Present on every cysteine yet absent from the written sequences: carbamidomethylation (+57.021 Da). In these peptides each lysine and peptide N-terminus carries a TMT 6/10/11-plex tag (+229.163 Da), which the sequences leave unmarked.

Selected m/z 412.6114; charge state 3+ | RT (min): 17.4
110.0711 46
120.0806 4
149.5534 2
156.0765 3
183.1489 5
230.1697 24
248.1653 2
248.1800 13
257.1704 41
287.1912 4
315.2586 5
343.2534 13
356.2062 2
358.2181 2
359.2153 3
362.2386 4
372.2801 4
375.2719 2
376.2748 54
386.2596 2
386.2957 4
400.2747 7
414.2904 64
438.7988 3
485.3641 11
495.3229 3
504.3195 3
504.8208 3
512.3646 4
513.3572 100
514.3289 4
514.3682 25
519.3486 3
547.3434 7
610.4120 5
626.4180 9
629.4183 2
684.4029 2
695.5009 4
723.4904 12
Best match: IAVPIHK (high, 99%)
Monoisotopic mass: 1234.8167 Da | Cleavages seen: 6 of 6
Ions assigned: 513.36 (b3); 414.29 (b2); 376.27 (y1); 110.07 (imm. H); 257.17 (y2²⁺); 230.17 (tag ion); 343.25 (b1); 723.49 (b5); 485.36 (a3); 626.42 (y3); 315.26 (a1); 610.41 (b4); 695.50 (a5); 386.30 (a2); 362.24 (y4²⁺); 495.32 (y2-H2O)

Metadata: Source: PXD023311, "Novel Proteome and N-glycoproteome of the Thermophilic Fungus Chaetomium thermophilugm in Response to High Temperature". The sample originates from Thermochaetoides thermophila. Sample conditions: strain: CGMCC 3.17990; material: mycelium; medium: CCM medium; time: 3 days growth; temperature: 30, 50 and 55 °C mixed in one TMT set; fraction: 9. enzyme=trypsin. The fragmentation method was HCD, and the measurements were made on Q Exactive Plus.